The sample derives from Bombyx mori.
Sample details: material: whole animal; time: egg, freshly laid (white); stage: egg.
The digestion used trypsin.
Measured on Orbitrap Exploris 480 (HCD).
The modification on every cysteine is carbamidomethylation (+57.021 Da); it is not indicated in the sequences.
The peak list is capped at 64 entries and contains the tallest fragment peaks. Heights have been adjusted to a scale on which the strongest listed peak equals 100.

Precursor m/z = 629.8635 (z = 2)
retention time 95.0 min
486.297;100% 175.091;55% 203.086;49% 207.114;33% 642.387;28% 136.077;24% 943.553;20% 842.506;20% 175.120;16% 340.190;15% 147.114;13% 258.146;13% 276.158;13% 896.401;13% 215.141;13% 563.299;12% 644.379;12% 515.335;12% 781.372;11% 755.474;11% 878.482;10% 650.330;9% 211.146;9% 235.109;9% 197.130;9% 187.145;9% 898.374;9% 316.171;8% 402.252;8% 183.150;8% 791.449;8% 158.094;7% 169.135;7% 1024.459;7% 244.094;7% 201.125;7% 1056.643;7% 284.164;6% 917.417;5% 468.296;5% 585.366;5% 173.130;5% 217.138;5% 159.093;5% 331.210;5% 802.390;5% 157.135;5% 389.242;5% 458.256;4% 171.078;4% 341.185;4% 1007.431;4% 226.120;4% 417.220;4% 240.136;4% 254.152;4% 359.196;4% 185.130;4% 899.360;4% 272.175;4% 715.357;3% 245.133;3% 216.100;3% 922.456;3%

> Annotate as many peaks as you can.
147.11 y1+
169.14 VP-CO internal
173.13 SI-CO internal
175.09 a2+
183.15 PL-CO internal
187.15 LT-CO internal
197.13 VP internal
201.13 SI internal
203.09 b2+
211.15 PL internal
215.14 LT internal
217.14 ML-CO internal
245.13 ML internal
254.15 GVP internal
258.15 y2-H2O+
276.16 y2+
316.17 b3+
340.19 PLE internal
359.20 TSIG internal
389.24 y3+
417.22 b4+
486.30 y4+
585.37 y5+
642.39 y6+
755.47 y7+
842.51 y8+
943.55 y9+
1056.64 y10+

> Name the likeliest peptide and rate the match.
AMLTSIGVPLEK - 99%

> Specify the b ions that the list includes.
b2, b3 and b4.

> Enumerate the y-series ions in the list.
y1, y2, y3, y4, y5, y6, y7, y8, y9 and y10.

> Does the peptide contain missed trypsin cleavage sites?
No, none.